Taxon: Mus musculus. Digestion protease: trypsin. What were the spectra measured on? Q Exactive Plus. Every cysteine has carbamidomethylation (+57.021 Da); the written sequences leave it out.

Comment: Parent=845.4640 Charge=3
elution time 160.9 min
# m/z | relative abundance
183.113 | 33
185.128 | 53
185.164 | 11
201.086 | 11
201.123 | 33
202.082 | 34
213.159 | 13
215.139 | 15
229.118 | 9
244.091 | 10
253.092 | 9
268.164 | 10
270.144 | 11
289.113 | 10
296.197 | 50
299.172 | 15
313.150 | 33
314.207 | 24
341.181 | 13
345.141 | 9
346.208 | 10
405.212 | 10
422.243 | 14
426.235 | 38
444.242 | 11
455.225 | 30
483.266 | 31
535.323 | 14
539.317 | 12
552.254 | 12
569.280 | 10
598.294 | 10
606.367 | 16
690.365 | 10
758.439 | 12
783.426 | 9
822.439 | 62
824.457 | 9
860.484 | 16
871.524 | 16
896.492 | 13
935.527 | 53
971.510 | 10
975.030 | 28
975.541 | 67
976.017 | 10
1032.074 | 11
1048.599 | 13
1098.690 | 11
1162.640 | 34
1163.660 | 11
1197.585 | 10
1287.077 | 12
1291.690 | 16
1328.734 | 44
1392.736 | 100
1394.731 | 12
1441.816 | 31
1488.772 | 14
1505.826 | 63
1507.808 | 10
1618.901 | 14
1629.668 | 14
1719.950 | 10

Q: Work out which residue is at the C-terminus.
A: Lysine (K).

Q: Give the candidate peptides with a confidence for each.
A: IANSSLGTATIITENLISEALM[+15.9949]KK, 0.99

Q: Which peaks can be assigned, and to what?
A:
m/z 1392.736: y12
m/z 1505.826: y13
m/z 822.439: y7
m/z 185.128: b2
m/z 935.527: y8
m/z 296.197: int. LIS-H2O
m/z 1328.734: y12-CH4SO
m/z 202.082: int. NS
m/z 1162.640: y10
m/z 201.123: int. SL
m/z 183.113: int. SL-H2O
m/z 1441.816: y13-CH4SO
m/z 455.225: b5-H2O
m/z 975.030: y18^2+
m/z 314.207: int. LIS
m/z 606.367: y5
m/z 1291.690: y11
m/z 871.524: y8-CH4SO
m/z 860.484: y15^2+
m/z 215.139: int. TI
m/z 299.172: b3
m/z 422.243: y3
m/z 535.323: y4
m/z 1488.772: y13-NH3
m/z 1618.901: y14
m/z 1048.599: y9
m/z 758.439: y7-CH4SO
m/z 201.086: int. EA
m/z 405.212: y3-NH3
m/z 289.113: int. NSS
m/z 1719.950: y15
m/z 244.091: int. EN
m/z 268.164: y4^2+
m/z 345.141: int. TEN